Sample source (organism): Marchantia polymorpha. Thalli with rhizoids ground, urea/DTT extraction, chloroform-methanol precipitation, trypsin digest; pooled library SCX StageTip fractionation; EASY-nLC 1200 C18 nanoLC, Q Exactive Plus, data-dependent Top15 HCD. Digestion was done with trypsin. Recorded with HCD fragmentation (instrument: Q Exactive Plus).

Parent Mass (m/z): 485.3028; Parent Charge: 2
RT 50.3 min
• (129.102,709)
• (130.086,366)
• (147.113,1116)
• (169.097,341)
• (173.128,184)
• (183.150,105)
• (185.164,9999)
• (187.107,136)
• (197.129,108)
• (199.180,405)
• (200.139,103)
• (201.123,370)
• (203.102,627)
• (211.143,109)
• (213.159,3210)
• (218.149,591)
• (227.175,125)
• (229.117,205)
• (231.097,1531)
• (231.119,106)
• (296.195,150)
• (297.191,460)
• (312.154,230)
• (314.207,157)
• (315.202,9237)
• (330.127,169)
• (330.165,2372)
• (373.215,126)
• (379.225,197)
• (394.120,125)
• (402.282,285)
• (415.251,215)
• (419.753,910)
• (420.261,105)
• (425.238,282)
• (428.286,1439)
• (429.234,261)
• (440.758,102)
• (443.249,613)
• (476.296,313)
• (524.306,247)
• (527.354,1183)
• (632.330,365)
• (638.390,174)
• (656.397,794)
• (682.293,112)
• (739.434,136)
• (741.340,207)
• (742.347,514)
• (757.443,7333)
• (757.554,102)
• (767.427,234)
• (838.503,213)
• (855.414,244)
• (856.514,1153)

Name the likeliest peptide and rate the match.
IVTEVLPAK (99%)

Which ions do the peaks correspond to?
129.102 [y1-H2O], 130.086 [y1-NH3], 147.113 [y1], 169.097 [int PA], 183.150 [int LP-CO], 185.164 [a2], 200.139 [y2-H2O], 201.123 [y2-NH3], 203.102 [int TE-CO], 211.143 [int LP], 213.159 [b2], 218.149 [y2], 229.117 [int EV], 231.097 [int TE], 296.195 [b3-H2O], 297.191 [y3-H2O], 312.154 [int VTE-H2O], 314.207 [b3], 315.202 [y3], 330.165 [int VTE], 379.225 [y7++], 415.251 [a4], 419.753 [y8-H2O++], 425.238 [b4-H2O], 428.286 [y4], 429.234 [int VTEV], 443.249 [b4], 476.296 [p-H2O++], 524.306 [b5-H2O], 527.354 [y5], 638.390 [y6-H2O], 656.397 [y6], 739.434 [y7-H2O], 757.443 [y7], 838.503 [y8-H2O], 856.514 [y8]

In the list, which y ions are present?
y1, y2, y3, y4, y5, y6, y7 and y8.

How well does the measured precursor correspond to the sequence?
The error is +0.4 ppm relative to the theoretical m/z of 485.3026.

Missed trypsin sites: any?
No site was missed.